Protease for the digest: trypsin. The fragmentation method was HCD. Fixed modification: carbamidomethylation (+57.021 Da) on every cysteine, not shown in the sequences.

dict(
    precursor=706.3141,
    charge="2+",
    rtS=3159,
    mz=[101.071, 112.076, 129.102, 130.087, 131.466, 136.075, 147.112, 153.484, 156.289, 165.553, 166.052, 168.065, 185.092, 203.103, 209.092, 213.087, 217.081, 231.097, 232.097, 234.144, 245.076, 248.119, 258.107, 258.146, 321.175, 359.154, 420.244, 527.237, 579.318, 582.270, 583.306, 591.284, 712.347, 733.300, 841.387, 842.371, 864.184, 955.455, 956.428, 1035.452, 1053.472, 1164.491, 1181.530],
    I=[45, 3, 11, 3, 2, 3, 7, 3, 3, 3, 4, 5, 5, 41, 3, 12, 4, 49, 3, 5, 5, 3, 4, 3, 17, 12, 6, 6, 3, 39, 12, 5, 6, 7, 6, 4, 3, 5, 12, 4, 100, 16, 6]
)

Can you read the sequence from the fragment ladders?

The precursor is at m/z 706.3141, its charge is 2+, and its neutral mass is 1410.614 Da.

Here is the y series, read from the C-terminus and starting from water plus a proton (19.018):
y1 147.112: +128.094 = K
y2 234.144: +87.032 = S
y3 321.175: +87.031 = S
y4 420.244: +99.069 = V
y5 583.306: +163.062 = Y
y6 712.347: +129.041 = E
y7 841.387: +129.040 = E
y8 956.428: +115.041 = D
y9 1053.472: +97.044 = P
y10 1181.530: +128.058 = Q
The whole peptide (MH+) lies 230.09 above the last y ion, matching a gap, perhaps E + T, or M + V

b ions: N-terminus first, starting mass one proton (1.007):
b2 231.097: +230.090 = a gap, perhaps E + T, or M + V
b3 359.154: +128.057 = Q

Sequence with mass gaps: {230.090}QPDEEYVSSK.

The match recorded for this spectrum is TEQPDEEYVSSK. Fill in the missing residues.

The gap of 230.090 is TE, calculated 230.090.
Total: 1410.615 Da calculated, 1410.614 Da from the precursor.

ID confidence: 99%
Fragment assignments:
  101.071 imm(Q)
  129.102 y1-H2O
  130.087 y1-NH3
  136.075 imm(Y)
  147.112 y1
  203.103 a2
  213.087 b2-H2O
  217.081 internal DE-CO
  231.097 b2
  234.144 y2
  245.076 internal DE
  258.107 internal EQ
  321.175 y3
  359.154 b3
  420.244 y4
  527.237 y9²⁺
  582.270 y10-H2O²⁺
  583.306 y5
  712.347 y6
  733.300 internal PDEEYV
  841.387 y7
  956.428 y8
  1035.452 y9-H2O
  1053.472 y9
  1164.491 y10-NH3
  1181.530 y10